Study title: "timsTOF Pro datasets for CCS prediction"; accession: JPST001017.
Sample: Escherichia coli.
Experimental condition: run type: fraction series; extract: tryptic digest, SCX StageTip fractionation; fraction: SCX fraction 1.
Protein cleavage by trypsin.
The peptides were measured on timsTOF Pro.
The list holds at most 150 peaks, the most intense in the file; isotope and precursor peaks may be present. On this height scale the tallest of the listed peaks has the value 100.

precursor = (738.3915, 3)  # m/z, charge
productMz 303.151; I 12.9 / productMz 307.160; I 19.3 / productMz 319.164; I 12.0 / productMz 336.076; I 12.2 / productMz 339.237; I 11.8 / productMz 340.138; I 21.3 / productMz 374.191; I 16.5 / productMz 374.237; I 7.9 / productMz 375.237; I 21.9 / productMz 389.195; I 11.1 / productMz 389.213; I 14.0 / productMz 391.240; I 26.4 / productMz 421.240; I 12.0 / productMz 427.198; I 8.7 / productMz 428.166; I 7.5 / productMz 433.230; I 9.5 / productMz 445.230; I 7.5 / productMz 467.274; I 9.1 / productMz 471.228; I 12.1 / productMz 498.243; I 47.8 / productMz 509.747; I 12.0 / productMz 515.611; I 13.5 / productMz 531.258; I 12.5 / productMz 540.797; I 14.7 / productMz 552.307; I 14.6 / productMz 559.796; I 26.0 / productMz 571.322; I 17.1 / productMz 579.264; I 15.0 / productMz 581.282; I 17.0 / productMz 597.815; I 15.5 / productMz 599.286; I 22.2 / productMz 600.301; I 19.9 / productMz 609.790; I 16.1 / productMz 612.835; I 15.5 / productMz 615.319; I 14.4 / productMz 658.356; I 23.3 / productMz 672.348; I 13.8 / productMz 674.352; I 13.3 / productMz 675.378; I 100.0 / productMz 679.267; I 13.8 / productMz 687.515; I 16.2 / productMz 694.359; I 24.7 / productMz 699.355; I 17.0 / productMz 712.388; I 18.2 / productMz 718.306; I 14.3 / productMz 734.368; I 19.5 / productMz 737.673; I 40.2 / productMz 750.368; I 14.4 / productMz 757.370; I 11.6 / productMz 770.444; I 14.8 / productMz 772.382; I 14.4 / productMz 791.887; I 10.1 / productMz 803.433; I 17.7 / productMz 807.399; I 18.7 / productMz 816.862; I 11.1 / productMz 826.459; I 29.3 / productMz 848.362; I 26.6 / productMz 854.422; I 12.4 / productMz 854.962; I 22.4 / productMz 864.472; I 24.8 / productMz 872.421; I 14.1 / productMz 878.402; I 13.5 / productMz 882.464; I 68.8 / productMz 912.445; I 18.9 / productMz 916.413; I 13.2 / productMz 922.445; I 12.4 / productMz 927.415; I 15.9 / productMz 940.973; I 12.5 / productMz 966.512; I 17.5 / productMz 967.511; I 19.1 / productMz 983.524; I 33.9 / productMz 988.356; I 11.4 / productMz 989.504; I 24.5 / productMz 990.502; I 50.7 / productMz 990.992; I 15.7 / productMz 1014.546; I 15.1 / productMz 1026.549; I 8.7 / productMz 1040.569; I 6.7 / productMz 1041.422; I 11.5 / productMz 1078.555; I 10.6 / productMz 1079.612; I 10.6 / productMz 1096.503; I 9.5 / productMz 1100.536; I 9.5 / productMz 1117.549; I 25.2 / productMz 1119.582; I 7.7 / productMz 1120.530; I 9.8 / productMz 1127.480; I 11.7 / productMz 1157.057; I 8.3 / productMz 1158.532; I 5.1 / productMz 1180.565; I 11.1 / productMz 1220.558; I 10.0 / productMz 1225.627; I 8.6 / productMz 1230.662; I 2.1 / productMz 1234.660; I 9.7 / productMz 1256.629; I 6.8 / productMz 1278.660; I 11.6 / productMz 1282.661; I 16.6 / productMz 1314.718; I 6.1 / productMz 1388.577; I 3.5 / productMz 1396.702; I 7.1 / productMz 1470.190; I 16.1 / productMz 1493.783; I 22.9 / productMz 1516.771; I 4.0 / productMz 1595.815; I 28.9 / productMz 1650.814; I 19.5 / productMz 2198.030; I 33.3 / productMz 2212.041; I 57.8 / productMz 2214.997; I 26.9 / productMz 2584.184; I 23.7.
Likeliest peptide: NHFVTILGTIQGEQPGFINK
Confidence: 0.90
Modifications: none; Molecular formula: C101H157N27O29; Calculated monoisotopic mass: 2212.1641 Da; Error: -5.1 ppm; Explained intensity: 21%; Backbone bonds with an ion: 8 of 19; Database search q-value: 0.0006; Protein match: Outer membrane protein Slp (slp, P37194); Residues whose order the peaks leave open: N1-V4, I6-T9, G12-E13, P15-F17, I18-K20
Peak annotations: y3 at 374.237 | b8-NH3^2+ at 433.230 | b4 at 498.243 | b5-H2O at 581.282 | b5 at 599.286 | b11^2+ at 612.835 | y6-NH3 at 658.356 | y6 at 675.378 | b6-H2O at 694.359 | y7 at 803.433 | b8-H2O at 864.472 | b9 at 983.524 | y9 at 989.504 | y10-NH3 at 1100.536 | y10 at 1117.549